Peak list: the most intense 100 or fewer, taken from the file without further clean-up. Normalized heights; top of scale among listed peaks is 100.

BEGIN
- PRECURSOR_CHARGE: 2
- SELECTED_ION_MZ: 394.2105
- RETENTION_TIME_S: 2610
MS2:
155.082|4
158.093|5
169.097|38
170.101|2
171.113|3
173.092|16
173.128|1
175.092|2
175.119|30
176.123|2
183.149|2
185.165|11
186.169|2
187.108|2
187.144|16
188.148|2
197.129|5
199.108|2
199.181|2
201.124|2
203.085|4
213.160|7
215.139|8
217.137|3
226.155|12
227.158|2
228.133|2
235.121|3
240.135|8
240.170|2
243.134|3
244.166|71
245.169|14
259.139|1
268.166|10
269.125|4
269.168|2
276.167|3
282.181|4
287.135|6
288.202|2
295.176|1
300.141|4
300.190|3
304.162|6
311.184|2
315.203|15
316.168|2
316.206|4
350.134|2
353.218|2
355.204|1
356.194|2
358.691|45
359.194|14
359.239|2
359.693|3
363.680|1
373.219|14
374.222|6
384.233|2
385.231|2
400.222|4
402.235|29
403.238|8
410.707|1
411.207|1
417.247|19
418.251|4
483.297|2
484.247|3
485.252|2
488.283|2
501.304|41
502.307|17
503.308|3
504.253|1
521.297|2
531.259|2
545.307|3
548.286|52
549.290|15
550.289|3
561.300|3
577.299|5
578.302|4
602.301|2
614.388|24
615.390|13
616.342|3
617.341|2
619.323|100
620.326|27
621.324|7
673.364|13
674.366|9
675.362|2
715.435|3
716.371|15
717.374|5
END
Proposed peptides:
- APAMIER, probability 99%
Matched intensity: 48% | Bond coverage: 6 of 6 | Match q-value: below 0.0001 | Protein: Beta sliding clamp (dnaN, Q5LWV3) | Position in protein: 57-63 | Measured neutral mass: 786.406 Da
Peak identities: 158.09 y1-17 | 169.10 b2 | 170.10 b2 iso1 | 175.09 AM-28 internal | 175.12 y1 | 176.12 y1 iso1 | 203.09 AM internal | 215.14 IE-28 internal | 240.14 b3 | 243.13 IE internal | 287.14 y2-17 | 304.16 y2 | 316.17 AMI internal | 358.69 y6^2+ | 359.19 y6^2+ iso1 | 359.69 y6^2+ iso2 | 400.22 y3-17 | 417.25 y3 | 418.25 y3 iso1 | 531.26 y4-17 | 548.29 y4 | 549.29 y4 iso1 | 550.29 y4 iso2 | 602.30 y5-17 | 619.32 y5 | 620.33 y5 iso1 | 621.32 y5 iso2 | 716.37 y6 | 717.37 y6 iso1
Probable co-eluting peptide: ATIVSAPK (2+, m/z 393.74): 173.09 b2 | 244.17 y2 | 315.20 y3 | 402.24 y4 | 501.30 y5 | 614.39 y6 | 715.44 y7

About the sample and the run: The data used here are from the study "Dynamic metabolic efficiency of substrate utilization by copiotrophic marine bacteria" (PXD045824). Organisms in this study: Alteromonas macleodii and Ruegeria pomeroyi DSS-3. Digestion of the proteins employed trypsin. Data were collected on Orbitrap Fusion.